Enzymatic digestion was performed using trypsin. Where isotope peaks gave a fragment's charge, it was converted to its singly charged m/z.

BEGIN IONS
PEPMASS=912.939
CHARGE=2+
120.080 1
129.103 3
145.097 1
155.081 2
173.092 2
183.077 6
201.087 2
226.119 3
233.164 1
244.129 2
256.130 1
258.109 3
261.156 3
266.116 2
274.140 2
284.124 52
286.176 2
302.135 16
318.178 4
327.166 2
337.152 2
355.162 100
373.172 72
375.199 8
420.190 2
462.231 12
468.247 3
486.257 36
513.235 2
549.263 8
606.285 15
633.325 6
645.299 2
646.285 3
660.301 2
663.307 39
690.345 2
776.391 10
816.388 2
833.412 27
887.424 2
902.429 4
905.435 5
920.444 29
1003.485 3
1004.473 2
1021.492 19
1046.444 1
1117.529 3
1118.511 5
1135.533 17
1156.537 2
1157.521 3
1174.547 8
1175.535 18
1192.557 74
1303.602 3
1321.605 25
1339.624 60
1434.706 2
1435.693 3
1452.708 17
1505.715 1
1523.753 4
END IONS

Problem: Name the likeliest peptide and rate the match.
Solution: [Acetyl]-SATALFGNTSGLGGSSGGNK
Match probability: 99%

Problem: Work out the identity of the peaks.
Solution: {"b4-H2O": 355.16, "y14": 1192.56, "b4": 373.17, "y15": 1339.62, "b3-H2O": 284.12, "y8": 663.31, "b5": 486.26, "y11": 920.44, "y10": 833.41, "y15-H2O": 1321.61, "y12": 1021.49, "y14-NH3": 1175.54, "y16": 1452.71, "y13": 1135.53, "b3": 302.14, "y7": 606.29, "y5": 462.23, "y9": 776.39, "y14-H2O": 1174.55, "y6": 549.26, "y4": 375.20, "b6": 633.33, "b2-H2O": 183.08, "b9": 905.44, "y13-NH3": 1118.51, "y11-H2O": 902.43, "y17": 1523.75, "y3": 318.18, "y2": 261.16, "y16-NH3": 1435.69, "y1-H2O": 129.10, "y12-H2O": 1003.49, "y13-H2O": 1117.53, "y8-NH3": 646.29, "b5-H2O": 468.25, "b7": 690.35, "a3": 274.14, "y8-H2O": 645.30, "a2": 173.09, "internal-TAL": 286.18, "b9-H2O": 887.42, "internal-FGNT": 420.19, "y16-H2O": 1434.71, "y2-NH3": 244.13, "y12-NH3": 1004.47, "b2": 201.09, "y10-NH3": 816.39, "F immonium": 120.08}

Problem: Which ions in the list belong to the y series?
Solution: y2, y3, y4, y5, y6, y7, y8, y9, y10, y11, y12, y13, y14, y15, y16 and y17.

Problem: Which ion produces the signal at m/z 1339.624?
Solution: m/z 1339.624 is y15: the last 15 residues (FGNTSGLGGSSGGNK), charge 1+.